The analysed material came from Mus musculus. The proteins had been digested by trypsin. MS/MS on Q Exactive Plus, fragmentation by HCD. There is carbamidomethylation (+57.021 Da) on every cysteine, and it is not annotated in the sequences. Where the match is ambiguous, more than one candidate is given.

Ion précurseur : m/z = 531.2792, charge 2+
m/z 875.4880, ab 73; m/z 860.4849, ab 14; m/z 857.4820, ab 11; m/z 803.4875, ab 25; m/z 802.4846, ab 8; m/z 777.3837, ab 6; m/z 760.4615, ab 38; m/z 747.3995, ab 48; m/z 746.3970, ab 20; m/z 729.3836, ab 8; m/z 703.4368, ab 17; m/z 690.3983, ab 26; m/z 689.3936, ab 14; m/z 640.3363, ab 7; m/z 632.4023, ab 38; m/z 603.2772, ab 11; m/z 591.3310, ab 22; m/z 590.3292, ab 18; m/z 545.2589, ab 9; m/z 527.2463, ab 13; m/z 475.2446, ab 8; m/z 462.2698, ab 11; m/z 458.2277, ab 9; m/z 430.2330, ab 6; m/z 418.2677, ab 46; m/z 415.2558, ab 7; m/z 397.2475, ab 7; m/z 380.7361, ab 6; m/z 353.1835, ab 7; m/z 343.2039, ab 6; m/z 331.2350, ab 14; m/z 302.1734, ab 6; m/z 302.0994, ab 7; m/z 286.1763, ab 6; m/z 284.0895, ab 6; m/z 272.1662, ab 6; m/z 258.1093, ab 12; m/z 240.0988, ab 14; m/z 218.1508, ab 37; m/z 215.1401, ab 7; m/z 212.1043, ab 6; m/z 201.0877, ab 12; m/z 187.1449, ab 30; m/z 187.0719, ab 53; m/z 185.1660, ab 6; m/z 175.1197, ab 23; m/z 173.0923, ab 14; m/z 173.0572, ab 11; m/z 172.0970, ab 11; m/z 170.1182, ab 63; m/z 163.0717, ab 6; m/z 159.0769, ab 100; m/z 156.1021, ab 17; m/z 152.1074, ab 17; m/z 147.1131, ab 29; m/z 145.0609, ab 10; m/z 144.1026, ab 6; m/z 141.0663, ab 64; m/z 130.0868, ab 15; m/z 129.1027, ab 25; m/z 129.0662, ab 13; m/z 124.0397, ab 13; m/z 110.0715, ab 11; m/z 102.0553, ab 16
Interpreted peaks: 147.1131 is y1, 218.1508 is y2, 331.2350 is y3, 418.2677 is y4, 632.4023 is y5, 703.4368 is y6, 760.4615 is y7, 380.7361 is y7^2, 875.4880 is y8, 187.0719 is b2, 302.0994 is b3, 458.2277 is b9^2, 129.1027 is y1-H2O, 130.0868 is y1-NH3, 857.4820 is y8-H2O, 284.0895 is b3-H2O, 159.0769 is a2, 129.0662 is GA internal, 145.0609 is DG-CO internal, 173.0572 is DG internal, 286.1763 is AK[+86.0368] internal, 302.1734 is K[+86.0368]S internal, 397.2475 is K[+86.0368]SI-H2O internal, 415.2558 is K[+86.0368]SI internal, 430.2330 is GAK[+86.0368]S internal, 102.0553 is E immonium
Possible identities:
#1 GEDGAK[+86.0368]SIAK (strong)
PTMs: hydroxyisobutyrylation on K6
Molecular formula: C44H76N12O18
Error: +3.6 ppm
Neutral mass: 1060.544 Da